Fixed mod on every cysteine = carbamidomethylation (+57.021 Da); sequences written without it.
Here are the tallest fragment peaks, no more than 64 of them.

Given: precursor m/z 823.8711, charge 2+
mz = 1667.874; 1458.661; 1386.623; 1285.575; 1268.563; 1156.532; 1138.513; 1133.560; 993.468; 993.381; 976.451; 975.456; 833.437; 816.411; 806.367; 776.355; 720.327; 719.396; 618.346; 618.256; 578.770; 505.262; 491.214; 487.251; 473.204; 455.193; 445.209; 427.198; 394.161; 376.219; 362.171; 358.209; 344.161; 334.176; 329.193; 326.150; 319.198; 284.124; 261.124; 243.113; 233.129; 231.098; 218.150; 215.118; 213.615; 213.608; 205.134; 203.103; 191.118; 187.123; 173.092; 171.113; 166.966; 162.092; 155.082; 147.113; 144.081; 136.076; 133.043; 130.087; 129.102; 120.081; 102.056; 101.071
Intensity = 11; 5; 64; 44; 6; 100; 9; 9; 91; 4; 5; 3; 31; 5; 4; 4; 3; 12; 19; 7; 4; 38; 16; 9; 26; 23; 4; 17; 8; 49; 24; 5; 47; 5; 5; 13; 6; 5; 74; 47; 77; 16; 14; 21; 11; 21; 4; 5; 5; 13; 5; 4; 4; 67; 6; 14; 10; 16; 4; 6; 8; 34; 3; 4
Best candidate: [Acetyl]-FATEYCNTIEGTAK
Reliability: likely
Fragment assignments: 102.056 [E immonium], 120.081 [F immonium], 129.102 [y1-18], 130.087 [y1-17], 133.043 [C(cam) immonium], 136.076 [Y immonium], 147.113 [y1], 155.082 [int AT-18], 162.092 [a1], 173.092 [int AT], 203.103 [int TE-28], 218.150 [y2], 231.098 [int TE], 233.129 [a2], 243.113 [b2-18], 261.124 [b2], 319.198 [y3], 334.176 [a3], 344.161 [b3-18], 358.209 [y4-18], 362.171 [b3], 376.219 [y4], 394.161 [int TEY], 473.204 [b4-18], 487.251 [y5-18], 491.214 [b4], 505.262 [y5], 578.770 [y10^2], 618.346 [y6], 719.396 [y7], 720.327 [y13-18^2], 816.411 [y8-17], 833.437 [y8], 975.456 [y9-18], 993.468 [y9], 1138.513 [y10-18], 1156.532 [y10], 1285.575 [y11], 1386.623 [y12]

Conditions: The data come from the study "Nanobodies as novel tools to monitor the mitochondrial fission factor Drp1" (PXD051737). organism=Homo sapiens. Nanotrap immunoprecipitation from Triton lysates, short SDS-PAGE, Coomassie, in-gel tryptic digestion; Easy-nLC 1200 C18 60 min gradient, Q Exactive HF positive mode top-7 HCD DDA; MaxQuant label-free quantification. Sample conditions: strain: HEK293; material: cell lysate pull-down (bound fraction); extract: nanotrap immunoprecipitation. Cleavage enzyme: trypsin. Data acquired on Q Exactive HF. These are deconvoluted peaks, so an ion of higher charge, the precursor included, can appear at its 1+ m/z.